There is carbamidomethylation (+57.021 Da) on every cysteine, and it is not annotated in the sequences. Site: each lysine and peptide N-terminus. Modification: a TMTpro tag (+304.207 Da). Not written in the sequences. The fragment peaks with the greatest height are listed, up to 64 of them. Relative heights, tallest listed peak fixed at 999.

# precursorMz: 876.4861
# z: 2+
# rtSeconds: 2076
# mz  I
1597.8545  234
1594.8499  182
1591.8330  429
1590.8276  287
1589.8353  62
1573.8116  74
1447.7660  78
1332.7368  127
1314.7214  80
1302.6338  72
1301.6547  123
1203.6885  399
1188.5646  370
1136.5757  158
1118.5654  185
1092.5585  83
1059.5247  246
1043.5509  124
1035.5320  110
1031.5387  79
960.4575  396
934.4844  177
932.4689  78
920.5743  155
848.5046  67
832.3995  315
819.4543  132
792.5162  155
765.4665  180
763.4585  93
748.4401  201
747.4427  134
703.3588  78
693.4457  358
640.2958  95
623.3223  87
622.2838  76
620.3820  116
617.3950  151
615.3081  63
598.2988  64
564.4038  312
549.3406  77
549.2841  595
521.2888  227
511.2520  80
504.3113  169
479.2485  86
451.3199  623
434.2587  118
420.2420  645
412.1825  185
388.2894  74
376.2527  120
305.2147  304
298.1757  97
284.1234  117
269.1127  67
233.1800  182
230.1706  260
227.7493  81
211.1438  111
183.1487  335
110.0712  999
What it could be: {"DEPGEQVELK": "99%"}
Mods: only the fixed ones; Monoisotopic mass: 1750.9598 Da; Mass error: -1.2 ppm; Matched intensity: 49%; Bonds covered: 8 of 9; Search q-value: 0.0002; Protein: Hypoxia up-regulated protein 1 (HYOU1, Q9Y4L1); Protein's organism: Homo sapiens; Neutral mass: 1750.958 Da; Stretches of unproven order: P3-G4
Fragment annotation:
451.3199  y1
564.4038  y2
693.4457  y3
792.5162  y4
920.5743  y5
1203.6885  y8
1332.7368  y9
420.2420  b1
549.2841  b2
703.3588  b4
832.3995  b5
960.4575  b6
1059.5247  b7
1188.5646  b8
1301.6547  b9
1314.7214  y9-H2O
521.2888  a2
932.4689  a6
1031.5387  a7
284.1234  internal EPG
412.1825  internal PGEQ
511.2520  internal PGEQV
640.2958  internal PGEQVE
305.2147  whole tag

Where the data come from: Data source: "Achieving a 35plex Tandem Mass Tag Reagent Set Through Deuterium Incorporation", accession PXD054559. The sample was obtained from Homo sapiens. The protease here was trypsin. Fragmentation used: HCD.